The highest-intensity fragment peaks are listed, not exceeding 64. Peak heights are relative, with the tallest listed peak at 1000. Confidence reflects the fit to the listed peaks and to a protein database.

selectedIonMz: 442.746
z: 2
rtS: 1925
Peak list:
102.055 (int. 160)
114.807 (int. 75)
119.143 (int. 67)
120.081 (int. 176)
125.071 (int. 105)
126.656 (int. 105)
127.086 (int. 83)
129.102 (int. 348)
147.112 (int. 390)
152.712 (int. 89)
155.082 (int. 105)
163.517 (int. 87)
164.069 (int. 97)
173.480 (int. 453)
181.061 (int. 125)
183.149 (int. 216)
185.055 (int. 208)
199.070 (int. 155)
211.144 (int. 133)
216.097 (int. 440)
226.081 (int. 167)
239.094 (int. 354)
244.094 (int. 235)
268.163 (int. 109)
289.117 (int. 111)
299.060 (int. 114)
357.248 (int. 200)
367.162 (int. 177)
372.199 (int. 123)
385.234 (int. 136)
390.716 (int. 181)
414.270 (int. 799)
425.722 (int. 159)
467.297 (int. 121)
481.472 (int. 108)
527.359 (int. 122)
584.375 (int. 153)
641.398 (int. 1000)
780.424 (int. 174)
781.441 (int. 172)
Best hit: NEGGLGPIK
Estimated probability: 99%
Not ruled out: n/a
Chemical formula: C38H65N11O13
Theoretical neutral mass: 883.4763 Da
Bonds covered: 6 of 8
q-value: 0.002
Stretches of unproven order: N1-E2, P7-I8
Peak identities: 641.40 y7; 414.27 y4; 216.10 a2; 147.11 y1; 129.10 y1-18; 244.09 b2; 183.15 PI-28 internal; 357.25 y3; 226.08 b2-18; 102.06 imm. E; 584.38 y6; 211.14 PI internal; 527.36 y5; 268.16 LGP internal; 155.08 GP internal; 127.09 GP-28 internal

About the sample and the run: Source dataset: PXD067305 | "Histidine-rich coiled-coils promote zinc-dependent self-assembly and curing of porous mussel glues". Source organism: Mytilus edulis. Digestion of the proteins employed trypsin. The mass spectrometer was Orbitrap Fusion.